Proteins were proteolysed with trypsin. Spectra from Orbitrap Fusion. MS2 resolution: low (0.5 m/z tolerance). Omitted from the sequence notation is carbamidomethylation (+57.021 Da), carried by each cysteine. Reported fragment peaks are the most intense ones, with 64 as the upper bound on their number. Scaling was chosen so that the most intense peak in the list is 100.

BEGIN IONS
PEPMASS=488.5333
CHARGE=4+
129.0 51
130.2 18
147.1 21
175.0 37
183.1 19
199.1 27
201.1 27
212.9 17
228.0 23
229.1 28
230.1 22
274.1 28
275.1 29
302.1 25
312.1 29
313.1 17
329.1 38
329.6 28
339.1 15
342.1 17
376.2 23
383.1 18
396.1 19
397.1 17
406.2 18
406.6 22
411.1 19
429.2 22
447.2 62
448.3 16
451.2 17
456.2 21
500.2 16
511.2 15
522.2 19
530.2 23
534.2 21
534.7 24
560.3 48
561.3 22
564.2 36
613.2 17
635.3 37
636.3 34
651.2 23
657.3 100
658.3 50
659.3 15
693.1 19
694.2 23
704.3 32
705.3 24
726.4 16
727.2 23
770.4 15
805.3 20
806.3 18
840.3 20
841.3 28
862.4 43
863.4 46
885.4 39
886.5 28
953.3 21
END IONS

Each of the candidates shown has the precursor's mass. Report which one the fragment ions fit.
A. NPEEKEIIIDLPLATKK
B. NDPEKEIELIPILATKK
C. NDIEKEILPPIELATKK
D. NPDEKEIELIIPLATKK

A, i.e. NPEEKEIIIDLPLATKK. Counting the matched b and y ions gives 16 for A, 10 for B, 9 for C and 11 for D.

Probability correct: 0.99
Interpreted peaks:
657.3 → y6
447.2 → y4
129.0 → y1-18
658.3 → y6 13C
560.3 → y5
885.4 → y8
329.1 → y6^2+
275.1 → y2
886.5 → y8 13C
376.2 → y3
727.2 → b6
561.3 → y5 13C
429.2 → y4-18
953.3 → b8
147.1 → y1
534.2 → b9^2+
840.3 → b7
613.2 → y16^3+ or y11^2+
448.3 → y4 13C
500.2 → y9^2+
770.4 → y7